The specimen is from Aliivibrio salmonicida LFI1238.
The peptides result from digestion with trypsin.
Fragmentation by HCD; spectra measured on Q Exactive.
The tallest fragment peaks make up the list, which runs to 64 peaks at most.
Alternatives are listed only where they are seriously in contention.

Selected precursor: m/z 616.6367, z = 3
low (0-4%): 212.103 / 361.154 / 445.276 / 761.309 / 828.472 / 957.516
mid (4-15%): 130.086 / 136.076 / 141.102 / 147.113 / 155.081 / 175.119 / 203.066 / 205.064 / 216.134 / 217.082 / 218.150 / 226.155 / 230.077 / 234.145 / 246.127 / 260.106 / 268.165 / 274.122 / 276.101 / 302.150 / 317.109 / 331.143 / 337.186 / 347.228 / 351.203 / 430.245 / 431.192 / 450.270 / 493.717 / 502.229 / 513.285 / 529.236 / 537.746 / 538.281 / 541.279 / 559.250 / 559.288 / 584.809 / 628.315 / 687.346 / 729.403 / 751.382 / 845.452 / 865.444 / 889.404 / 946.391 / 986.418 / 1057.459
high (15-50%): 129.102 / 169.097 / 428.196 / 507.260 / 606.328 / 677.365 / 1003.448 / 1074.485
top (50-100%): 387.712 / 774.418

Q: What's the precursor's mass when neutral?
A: 1846.888 Da, obtained as 3 × (m/z − 1.00728).

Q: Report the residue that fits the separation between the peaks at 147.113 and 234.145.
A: The match is serine (S): gap 87.032, residue mass 87.032.

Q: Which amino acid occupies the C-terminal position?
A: Lysine [K].

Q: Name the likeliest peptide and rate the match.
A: KPGFEQSDNAPAVC(cam)ISK
Confidence: firm

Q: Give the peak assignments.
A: y1 +K = 147.113 | y2 +S = 234.145 | y3 +I = 347.228 | y4 +C(cam) = 507.260 | y5 +V = 606.328 | y6 +A = 677.365 | y7 +P = 774.418 | y7++ = 387.712 | y8 +A = 845.452 | b2 +KP = 226.155 | b4 +GF = 430.245 | b5 +E = 559.288 | b6 +Q = 687.346 | b8 +SD = 889.404 | b9 +N = 1003.448 | b9++ = 502.229 | b10 +A = 1074.485 | b10++ = 537.746 | y1-H2O = 129.102 | y1-NH3 = 130.086 | y2-H2O = 216.134 | b5-H2O = 541.279 | b9-NH3 = 986.418 | b9-NH3++ = 493.717 | b10-NH3 = 1057.459 | b10-NH3++ = 529.236 | AP-CO internal = 141.102 | PG internal = 155.081 | AP internal = 169.097 | SD internal = 203.066 | DN internal = 230.077 | C(cam)I-CO internal = 246.127 | VC(cam) internal = 260.106 | PAV internal = 268.165 | C(cam)I internal = 274.122 | PGF internal = 302.150 | SDN internal = 317.109 | AVC(cam) internal = 331.143 | C(cam)IS internal = 361.154 | PAVC(cam) internal = 428.196 | PGFE internal = 431.192 | PGFEQ internal = 559.250 | PAVC(cam)IS internal = 628.315
Apparently also in the isolation window: M(ox)GAEVFHNLAK/2 at m/z 616.81, with b2 = 205.064 | y2 = 218.150 | b3 = 276.101 | y4 = 445.276 | y6 = 729.403 | y7 = 828.472 | y8 = 957.516